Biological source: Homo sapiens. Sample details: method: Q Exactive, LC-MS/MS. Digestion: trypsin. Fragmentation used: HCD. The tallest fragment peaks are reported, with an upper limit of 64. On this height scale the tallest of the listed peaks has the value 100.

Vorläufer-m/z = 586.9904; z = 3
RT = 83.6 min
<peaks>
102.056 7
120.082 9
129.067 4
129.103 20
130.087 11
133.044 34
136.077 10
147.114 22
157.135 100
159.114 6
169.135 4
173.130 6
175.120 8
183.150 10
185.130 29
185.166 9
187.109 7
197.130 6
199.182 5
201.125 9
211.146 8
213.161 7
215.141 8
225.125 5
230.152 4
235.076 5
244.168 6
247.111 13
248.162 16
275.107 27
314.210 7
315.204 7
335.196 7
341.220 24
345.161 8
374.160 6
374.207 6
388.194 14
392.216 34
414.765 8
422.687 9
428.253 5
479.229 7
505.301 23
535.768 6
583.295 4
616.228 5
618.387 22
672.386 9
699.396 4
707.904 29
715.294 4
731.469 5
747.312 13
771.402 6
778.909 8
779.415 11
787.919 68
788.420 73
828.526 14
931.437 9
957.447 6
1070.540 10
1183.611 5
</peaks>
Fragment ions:
ion	m/z
y1	147.114
y2	248.162
y3	335.196
y4	392.216
y5	505.301
y6	618.387
y7	731.469
y8	828.526
y8^2	414.765
y12^2	672.386
y13^2	707.904
y14^2	787.919
b2	185.130
b3	345.161
b8	931.437
y1-18	129.103
y1-17	130.087
y2-18	230.152
y4-18	374.207
y13-17^2	699.396
y14-18^2	778.909
a2	157.135
internal PL-28	183.150
internal PL	211.146
imm E	102.056
imm C(cam)	133.044
y14-18^2+i	779.415
y14^2+i	788.420
Peptide candidates:
1. ALC(cam)ATRQ(deam)EPLLIGSTK (prob. 99%)
Mods: carbamidomethylation on C3 and deamidation on Q7; Chemical formula: C75H131N21O25S; Precursor mass error: +8.4 ppm; Bonds covered: 11 of 15; Source protein: Fatty acid synthase (FASN, P49327); Location: 311-326; Species: Homo sapiens; Measured neutral mass: 1757.949 Da